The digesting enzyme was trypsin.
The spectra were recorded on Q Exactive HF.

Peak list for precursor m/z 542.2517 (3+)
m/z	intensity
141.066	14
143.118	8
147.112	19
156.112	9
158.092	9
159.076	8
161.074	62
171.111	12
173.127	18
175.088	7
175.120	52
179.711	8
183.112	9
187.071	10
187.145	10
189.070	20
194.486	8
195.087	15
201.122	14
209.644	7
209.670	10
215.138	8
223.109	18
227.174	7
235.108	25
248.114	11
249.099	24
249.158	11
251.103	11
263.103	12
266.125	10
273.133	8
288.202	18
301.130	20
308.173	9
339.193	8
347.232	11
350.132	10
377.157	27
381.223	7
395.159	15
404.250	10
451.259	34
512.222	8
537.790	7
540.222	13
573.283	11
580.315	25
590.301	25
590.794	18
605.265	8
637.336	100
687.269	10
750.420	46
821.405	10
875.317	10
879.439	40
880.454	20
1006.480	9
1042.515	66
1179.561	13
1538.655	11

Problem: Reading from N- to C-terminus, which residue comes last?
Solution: The residue is arginine (R).

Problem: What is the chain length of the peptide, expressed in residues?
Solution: Its length is 13 residues.

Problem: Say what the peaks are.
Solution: {"175.120": "y1", "288.202": "y2", "451.259": "y3", "580.315": "y4", "637.336": "y5", "750.420": "y6", "1042.515": "y8", "1179.561": "y9", "590.301": "y9++", "189.070": "b2", "158.092": "y1-NH3", "161.074": "a2", "159.076": "int. GE-CO", "187.071": "int. GE", "266.125": "int. QH", "301.130": "int. HY"}

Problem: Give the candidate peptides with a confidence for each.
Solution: GMEQHYELGEYIR
How sure: confident, 99%
Alternative assignments: n/a

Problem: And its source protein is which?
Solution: Prostatic acid phosphatase (ACP3, P15309), residues 74 to 86.

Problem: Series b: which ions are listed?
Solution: b2.

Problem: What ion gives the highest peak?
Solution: For m/z 637.336, the assignment is y5: the last 5 residues (GEYIR), charge 1+.

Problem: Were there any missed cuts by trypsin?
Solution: Missed cleavages: none.